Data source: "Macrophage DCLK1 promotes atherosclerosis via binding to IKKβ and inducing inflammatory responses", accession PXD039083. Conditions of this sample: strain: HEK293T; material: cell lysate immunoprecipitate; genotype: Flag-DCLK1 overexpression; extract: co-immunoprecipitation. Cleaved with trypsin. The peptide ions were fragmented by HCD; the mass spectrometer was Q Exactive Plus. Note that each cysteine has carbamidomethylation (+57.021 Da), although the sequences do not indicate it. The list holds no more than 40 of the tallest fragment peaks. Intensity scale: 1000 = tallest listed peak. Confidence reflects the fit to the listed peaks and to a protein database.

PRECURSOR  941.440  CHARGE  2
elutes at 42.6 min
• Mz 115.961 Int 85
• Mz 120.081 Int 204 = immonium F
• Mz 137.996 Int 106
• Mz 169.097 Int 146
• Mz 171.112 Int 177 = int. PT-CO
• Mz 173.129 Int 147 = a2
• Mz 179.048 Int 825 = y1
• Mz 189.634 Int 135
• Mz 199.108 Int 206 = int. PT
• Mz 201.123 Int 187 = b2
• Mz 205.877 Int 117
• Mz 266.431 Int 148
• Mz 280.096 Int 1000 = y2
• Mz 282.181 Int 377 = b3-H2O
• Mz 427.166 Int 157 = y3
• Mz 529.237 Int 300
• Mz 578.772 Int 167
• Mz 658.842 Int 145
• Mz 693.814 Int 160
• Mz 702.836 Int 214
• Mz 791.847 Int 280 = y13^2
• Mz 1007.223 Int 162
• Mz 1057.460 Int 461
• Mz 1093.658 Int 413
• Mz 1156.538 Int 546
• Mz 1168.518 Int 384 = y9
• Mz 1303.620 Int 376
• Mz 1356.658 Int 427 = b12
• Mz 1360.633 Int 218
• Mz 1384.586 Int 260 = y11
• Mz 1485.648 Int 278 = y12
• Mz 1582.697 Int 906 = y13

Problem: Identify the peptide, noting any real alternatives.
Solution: LSVPTSEWQRGDVFTC (99%)

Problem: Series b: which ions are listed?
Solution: b2 and b12.

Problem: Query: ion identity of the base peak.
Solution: m/z 280.096 is labelled y2, which refers to the last 2 residues (TC), charge 1+.

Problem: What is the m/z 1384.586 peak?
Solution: The peak at m/z 1384.586 belongs to y11, i.e. the last 11 residues (SEWQRGDVFTC), charge 1+.